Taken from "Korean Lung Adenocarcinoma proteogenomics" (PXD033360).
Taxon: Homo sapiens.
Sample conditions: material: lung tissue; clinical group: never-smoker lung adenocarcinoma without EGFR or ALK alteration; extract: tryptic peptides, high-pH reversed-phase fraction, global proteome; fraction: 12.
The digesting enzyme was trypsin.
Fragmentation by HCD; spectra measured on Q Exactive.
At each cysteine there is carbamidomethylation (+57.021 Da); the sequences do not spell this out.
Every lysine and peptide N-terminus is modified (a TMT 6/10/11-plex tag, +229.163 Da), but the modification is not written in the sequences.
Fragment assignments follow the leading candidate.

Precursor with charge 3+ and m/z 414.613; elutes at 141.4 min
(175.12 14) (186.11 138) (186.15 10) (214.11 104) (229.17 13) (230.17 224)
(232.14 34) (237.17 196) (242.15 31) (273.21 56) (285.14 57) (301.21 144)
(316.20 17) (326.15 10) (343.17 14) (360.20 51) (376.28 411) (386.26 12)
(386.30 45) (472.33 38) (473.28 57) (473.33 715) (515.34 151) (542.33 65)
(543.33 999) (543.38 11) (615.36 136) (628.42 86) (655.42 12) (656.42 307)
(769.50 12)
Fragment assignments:
m/z 230.17: cleaved tag
m/z 237.17: y2 2+
m/z 273.21: a1
m/z 301.21: b1
m/z 376.28: y1
m/z 386.30: a2
m/z 473.33: y2
m/z 515.34: a3
m/z 543.33: b3
m/z 628.42: a4
m/z 656.42: b4
m/z 769.50: b5
Match: ALELLPK
Confidence in the match: highly likely, 95%
Other possibilities: none found
PTMs: only the fixed ones; Elemental formula: C53[13C]8H106N10[15N]2O14; Calculated monoisotopic mass: 1240.8161 Da; Matched intensity: 80%; Backbone bonds with an ion: 5 of 6; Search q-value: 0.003; Organism: Homo sapiens; Measured neutral mass: 1240.817 Da